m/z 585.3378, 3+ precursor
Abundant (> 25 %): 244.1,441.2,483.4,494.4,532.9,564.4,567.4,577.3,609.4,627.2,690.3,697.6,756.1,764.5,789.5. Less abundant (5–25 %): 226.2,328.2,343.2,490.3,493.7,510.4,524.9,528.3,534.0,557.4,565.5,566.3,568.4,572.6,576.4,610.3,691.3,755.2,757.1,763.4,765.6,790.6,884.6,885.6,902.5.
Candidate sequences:
1) [Acetyl]-VADLSVPQLVLSFVPK - 85%
2) something else - 15%
Chemical formula: C83H136N18O23
Monoisotopic mass: 1753.0026 Da
Cleavages seen: 11 of 15
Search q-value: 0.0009
Observed mass: 1752.992 Da
Stretches of unproven order: V1-D3, P7-Q8, P15-K16
Marked peaks: 226.2 y2-H2O+ | 244.1 y2+ | 328.2 b3+ | 343.2 y3+ | 441.2 b4+ | 483.4 b9++ | 490.3 y4+ | 528.3 b5+ | 532.9 b10++ | 564.4 y10++ | 577.3 y5+ | 627.2 b6+ | 690.3 y6+ | 691.3 y6+ 13C | 697.6 b13-H2O++ | 756.1 b14++ | 789.5 y7+ | 790.6 y7+ 13C | 902.5 y8+

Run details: The proteins underwent trypsin digestion. Tandem mass spectra were obtained on LTQ Orbitrap Velos. Fragment masses are of low resolution, good to about 0.5 m/z.